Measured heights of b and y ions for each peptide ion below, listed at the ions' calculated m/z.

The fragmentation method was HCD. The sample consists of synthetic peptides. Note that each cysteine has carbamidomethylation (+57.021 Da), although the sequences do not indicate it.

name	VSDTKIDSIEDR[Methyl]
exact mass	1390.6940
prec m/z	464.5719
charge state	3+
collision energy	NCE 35
'187.108' '7' "b2"
'189.135' '50' "y1"
'304.162' '24' "y2"
'433.204' '23' "y3"
'495.267' '17' "y8++"
'545.791' '10' "y9++"
'546.288' '13' "y4"
'603.304' '5' "y10++"
'633.320' '51' "y5"
'646.820' '11' "y11++"
'748.347' '100' "y6"
'861.431' '90' "y7"
'989.526' '11' "y8"
'1090.574' '2' "y9"
END

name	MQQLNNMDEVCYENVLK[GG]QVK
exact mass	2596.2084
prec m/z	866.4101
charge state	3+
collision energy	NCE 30
'147.113' '28' "y1"
'246.181' '13' "y2"
'260.106' '100' "b2"
'374.240' '38' "y3"
'388.165' '68' "b3"
'501.249' '24' "b4"
'616.378' '58' "y4"
'697.858' '20' "y10++"
'729.335' '10' "b6"
'729.462' '82' "y5"
'828.530' '26' "y6"
'860.375' '27' "b7"
'869.427' '15' "y13++"
'942.573' '53' "y7"
'975.402' '10' "b8"
'991.969' '13' "y15++"
'1048.991' '20' "y16++"
'1071.616' '52' "y8"
'1104.445' '22' "b9"
'1105.533' '14' "y17++"
'1234.679' '48' "y9"
'1394.710' '64' "y10"
'1737.848' '14' "y13"
END

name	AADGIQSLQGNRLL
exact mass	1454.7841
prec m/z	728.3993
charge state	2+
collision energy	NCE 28
'143.081' '13' "b2"
'245.186' '9' "y2"
'258.108' '10' "b3"
'315.130' '42' "b4"
'401.287' '10' "y3"
'428.214' '38' "b5"
'514.796' '8' "y9++"
'515.330' '12' "y4"
'556.273' '18' "b6"
'572.352' '69' "y5"
'606.310' '18' "b12++"
'657.362' '15' "y12++"
'662.852' '6' "b13++"
'700.410' '65' "y6"
'756.389' '7' "b8"
'813.494' '29' "y7"
'900.526' '89' "y8"
'1028.585' '100' "y9"
'1141.669' '10' "y10"
'1198.690' '8' "y11"
END

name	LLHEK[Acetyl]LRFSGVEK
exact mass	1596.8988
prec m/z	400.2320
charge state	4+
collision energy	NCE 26
'147.113' '10' "y1"
'276.155' '4' "y2"
'364.234' '3' "b3"
'375.224' '1' "y3"
'411.727' '3' "y7++"
'412.231' '1' "y10+++"
'432.245' '3' "y4"
'457.917' '72' "y11+++"
'466.787' '2' "b7++"
'468.269' '6' "y8++"
'495.612' '100' "y12+++"
'519.277' '1' "y5"
'540.322' '2' "b8++"
'553.322' '6' "y9++"
'583.838' '2' "b9++"
'612.348' '13' "b10++"
'617.843' '46' "y10++"
'661.883' '2' "b11++"
'663.382' '1' "b5"
'666.346' '1' "y6"
'686.373' '10' "y11++"
END

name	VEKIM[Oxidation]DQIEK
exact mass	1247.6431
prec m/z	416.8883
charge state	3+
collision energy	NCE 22
'147.113' '4' "y1"
'229.118' '5' "b2"
'276.155' '2' "y2"
'366.683' '1' "b6++"
'389.239' '2' "y3"
'430.713' '2' "b7++"
'446.726' '1' "y7++"
'510.773' '36' "y8++"
'517.298' '3' "y4"
'575.295' '100' "y9++"
'632.325' '2' "y5"
'779.360' '1' "y6"
'892.444' '3' "y7"
END

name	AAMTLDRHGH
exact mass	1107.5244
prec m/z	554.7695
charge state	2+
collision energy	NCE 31
'143.081' '21' "b2"
'156.077' '85' "y1"
'213.098' '44' "y2"
'274.122' '14' "b3"
'350.157' '15' "y3"
'375.170' '18' "b4"
'418.212' '43' "y7++"
'477.235' '11' "b9++"
'483.732' '100' "y8++"
'506.258' '28' "y4"
'519.251' '44' "y9++"
'621.285' '53' "y5"
'734.369' '53' "y6"
'759.382' '16' "b7"
'835.417' '91' "y7"
'896.441' '33' "b8"
'953.462' '47' "b9"
'966.457' '35' "y8"
END

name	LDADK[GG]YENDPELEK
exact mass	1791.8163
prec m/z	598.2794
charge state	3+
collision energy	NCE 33
'147.113' '12' "y1"
'229.118' '38' "b2"
'276.155' '14' "y2"
'300.155' '4' "b3"
'308.171' '11' "y5++"
'389.239' '21' "y3"
'415.182' '4' "b4"
'487.227' '3' "y8++"
'518.282' '8' "y4"
'615.335' '100' "y5"
'657.320' '4' "b5"
'689.828' '6' "y10++"
'730.362' '13' "y6"
'782.860' '2' "y12++"
'820.384' '3' "b6"
'840.373' '2' "y13++"
'844.405' '21' "y7"
'949.426' '2' "b7"
'973.447' '17' "y8"
'1136.511' '18' "y9"
END

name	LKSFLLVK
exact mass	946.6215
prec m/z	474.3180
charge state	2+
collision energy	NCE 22
'147.113' '8' "y1"
'242.186' '29' "b2"
'246.181' '3' "y2"
'329.218' '2' "b3"
'359.265' '2' "y3"
'417.776' '20' "y7++"
'472.349' '1' "y4"
'619.418' '5' "y5"
'702.455' '4' "b6"
'706.450' '100' "y6"
'801.523' '7' "b7"
'834.545' '6' "y7"
END

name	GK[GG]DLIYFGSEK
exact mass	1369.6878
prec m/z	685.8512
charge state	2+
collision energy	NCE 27
'147.113' '6' "y1"
'276.155' '4' "y2"
'300.167' '23' "b2"
'363.187' '6' "y3"
'415.194' '16' "b3"
'420.209' '23' "y4"
'528.278' '13' "b4"
'567.277' '26' "y5"
'641.362' '23' "b5"
'657.340' '18' "y10++"
'730.341' '79' "y6"
'804.425' '8' "b6"
'843.425' '45' "y7"
'951.493' '9' "b7"
'956.509' '33' "y8"
'1071.536' '100' "y9"
'1095.547' '2' "b9"
'1224.589' '2' "b10"
END

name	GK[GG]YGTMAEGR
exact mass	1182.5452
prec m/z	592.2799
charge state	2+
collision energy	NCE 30
'175.119' '1' "y1"
'232.140' '8' "y2"
'300.167' '19' "b2"
'361.183' '5' "y3"
'432.220' '7' "y4"
'463.230' '15' "b3"
'520.251' '2' "b4"
'563.261' '9' "y5"
'563.769' '8' "y9++"
'621.299' '2' "b5"
'664.308' '9' "y6"
'721.330' '51' "y7"
'752.340' '2' "b6"
'823.377' '1' "b7"
'884.393' '100' "y8"
END

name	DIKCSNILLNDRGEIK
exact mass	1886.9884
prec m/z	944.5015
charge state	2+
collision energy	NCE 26
'260.197' '2' "y2"
'446.261' '3' "y4"
'517.244' '2' "b4"
'717.389' '2' "y6"
'830.446' '6' "y14++"
'831.432' '5' "y7"
'886.988' '4' "y15++"
'944.516' '100' "y8"
'1057.600' '6' "y9"
'1371.759' '1' "y12"
'1531.790' '3' "y13"
END

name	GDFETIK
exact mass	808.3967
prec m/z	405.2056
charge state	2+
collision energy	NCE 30
'147.113' '48' "y1"
'173.056' '38' "b2"
'260.197' '22' "y2"
'319.181' '20' "y5++"
'320.124' '3' "b3"
'361.245' '54' "y3"
'376.695' '2' "y6++"
'490.287' '65' "y4"
'637.356' '100' "y5"
'752.383' '2' "y6"
END